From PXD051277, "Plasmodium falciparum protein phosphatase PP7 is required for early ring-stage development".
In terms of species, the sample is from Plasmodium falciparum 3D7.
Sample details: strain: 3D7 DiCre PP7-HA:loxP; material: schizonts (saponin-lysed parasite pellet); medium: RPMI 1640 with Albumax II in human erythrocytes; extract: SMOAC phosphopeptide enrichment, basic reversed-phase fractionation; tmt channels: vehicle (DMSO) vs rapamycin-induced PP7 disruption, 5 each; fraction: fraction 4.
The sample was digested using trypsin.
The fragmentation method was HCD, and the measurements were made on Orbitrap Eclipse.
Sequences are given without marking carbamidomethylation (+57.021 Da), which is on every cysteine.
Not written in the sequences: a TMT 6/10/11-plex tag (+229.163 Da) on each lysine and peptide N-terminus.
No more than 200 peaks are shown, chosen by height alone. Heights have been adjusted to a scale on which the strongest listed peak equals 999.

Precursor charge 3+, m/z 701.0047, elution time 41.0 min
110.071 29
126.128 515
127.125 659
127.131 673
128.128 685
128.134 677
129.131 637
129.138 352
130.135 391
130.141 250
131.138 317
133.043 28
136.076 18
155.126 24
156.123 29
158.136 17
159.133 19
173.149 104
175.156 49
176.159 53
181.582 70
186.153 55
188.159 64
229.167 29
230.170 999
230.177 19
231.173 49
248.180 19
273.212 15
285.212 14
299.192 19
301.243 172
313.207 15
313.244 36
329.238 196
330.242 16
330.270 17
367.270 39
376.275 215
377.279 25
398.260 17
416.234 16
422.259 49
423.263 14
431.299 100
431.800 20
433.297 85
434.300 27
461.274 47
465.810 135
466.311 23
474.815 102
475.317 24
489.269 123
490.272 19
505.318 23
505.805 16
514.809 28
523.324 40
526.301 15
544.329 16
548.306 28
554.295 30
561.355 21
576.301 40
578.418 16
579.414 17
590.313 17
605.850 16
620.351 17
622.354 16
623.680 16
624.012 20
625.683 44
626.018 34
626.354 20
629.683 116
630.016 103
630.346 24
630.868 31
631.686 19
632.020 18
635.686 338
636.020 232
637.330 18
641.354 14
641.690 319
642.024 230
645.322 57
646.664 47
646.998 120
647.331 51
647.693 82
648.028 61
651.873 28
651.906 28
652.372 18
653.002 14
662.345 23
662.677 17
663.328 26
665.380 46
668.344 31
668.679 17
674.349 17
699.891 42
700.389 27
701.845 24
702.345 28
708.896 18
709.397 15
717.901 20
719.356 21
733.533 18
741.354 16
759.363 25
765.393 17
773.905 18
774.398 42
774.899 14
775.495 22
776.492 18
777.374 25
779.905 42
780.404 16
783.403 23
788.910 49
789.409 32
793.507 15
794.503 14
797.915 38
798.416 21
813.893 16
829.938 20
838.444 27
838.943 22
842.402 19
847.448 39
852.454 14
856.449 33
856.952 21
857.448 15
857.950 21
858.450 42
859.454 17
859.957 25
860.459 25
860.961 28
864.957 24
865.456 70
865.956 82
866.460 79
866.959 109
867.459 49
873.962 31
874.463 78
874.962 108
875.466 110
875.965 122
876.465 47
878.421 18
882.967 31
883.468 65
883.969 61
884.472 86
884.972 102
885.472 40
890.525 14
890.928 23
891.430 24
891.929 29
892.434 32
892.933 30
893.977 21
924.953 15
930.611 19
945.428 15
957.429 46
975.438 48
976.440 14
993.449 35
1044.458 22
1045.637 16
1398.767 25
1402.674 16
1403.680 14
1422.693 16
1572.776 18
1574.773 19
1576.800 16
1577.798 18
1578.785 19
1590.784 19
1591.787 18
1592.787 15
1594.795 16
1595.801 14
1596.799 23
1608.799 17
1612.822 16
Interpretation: VCSSNT[+79.9663]DS[+79.9663]QKK (confidence 75%); alternatively VCSS[+79.9663]NTDS[+79.9663]QKK (confidence 25%)
The doubt is over which residue is modified.
From protein: Uncharacterized protein (PF3D7_0821400, Q8IB48)
Position in protein: 55-65
Organism: Plasmodium falciparum
Precursor neutral mass: 2099.992 Da
Matched peaks (best match): [(230.170, "intact tag"), (128.128, "reporter ion"), (128.134, "reporter ion"), (127.131, "reporter ion"), (127.125, "reporter ion"), (129.131, "reporter ion"), (126.128, "reporter ion"), (130.135, "reporter ion"), (129.138, "reporter ion"), (131.138, "reporter ion"), (130.141, "reporter ion"), (376.275, "y1"), (329.238, "b1"), (301.243, "a1"), (465.810, "y4-H3PO4++"), (489.269, "b2"), (431.299, "y3++"), (645.322, "b4-H2O"), (231.173, "intact tag 13C"), (975.438, "b7-H3PO4"), (461.274, "a2"), (523.324, "y5-H3PO4++"), (576.301, "b3"), (367.270, "y2++"), (668.344, "precursor-H3PO4+++"), (548.306, "a3"), (133.043, "imm(C(cam))"), (663.328, "b4"), (377.279, "y1 13C"), (759.363, "b5-H2O"), (777.374, "b5"), (466.311, "y4-H3PO4++ 13C"), (431.800, "y3++ 13C"), (930.611, "y4-H3PO4"), (490.272, "b2 13C"), (733.533, "y2"), (668.679, "precursor-H3PO4+++ 13C"), (1045.637, "y5-H3PO4"), (330.242, "b1 13C"), (976.440, "b7-H3PO4 13C")]